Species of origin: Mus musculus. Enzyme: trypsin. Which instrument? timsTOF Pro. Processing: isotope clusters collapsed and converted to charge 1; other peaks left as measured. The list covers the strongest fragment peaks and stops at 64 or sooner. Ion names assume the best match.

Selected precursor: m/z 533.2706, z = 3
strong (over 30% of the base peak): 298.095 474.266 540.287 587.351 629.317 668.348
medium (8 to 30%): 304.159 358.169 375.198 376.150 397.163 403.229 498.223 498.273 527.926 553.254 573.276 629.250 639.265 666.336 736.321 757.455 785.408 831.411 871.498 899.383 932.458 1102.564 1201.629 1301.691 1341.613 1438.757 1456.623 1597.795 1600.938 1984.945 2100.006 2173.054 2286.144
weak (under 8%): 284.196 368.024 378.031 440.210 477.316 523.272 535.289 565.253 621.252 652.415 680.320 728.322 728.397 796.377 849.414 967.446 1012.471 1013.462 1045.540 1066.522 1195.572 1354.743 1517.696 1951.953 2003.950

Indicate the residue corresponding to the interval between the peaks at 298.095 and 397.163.
Between the peaks lies a gap of 99.068, matching valine (V), for which the residue mass is 99.068.

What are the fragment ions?
403.229 is y3, 540.287 is y4, 668.348 is y5, 831.411 is y6, 932.458 is y7, 1045.540 is y8, 523.272 is y8²⁺, 1102.564 is y9, 1201.629 is y10, 298.095 is b2, 397.163 is b3, 553.254 is b5, 666.336 is b6, 1195.572 is b10, 1597.795 is precursor

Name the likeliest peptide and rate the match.
C[+57.0215]HVVGITYQHIDR (prob. 99%)

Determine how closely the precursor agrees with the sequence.
Theoretical m/z = 533.2683, thus error = +4.3 ppm.

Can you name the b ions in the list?
b2, b3, b5, b6 and b10.

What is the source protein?
Eukaryotic translation initiation factor 3 subunit K (Eif3k, Q9DBZ5), residues 143 to 155.

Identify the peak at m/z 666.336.
m/z: 666.336 | Ion: b6 | Description: the first 6 residues (CHVVGI), charge 1+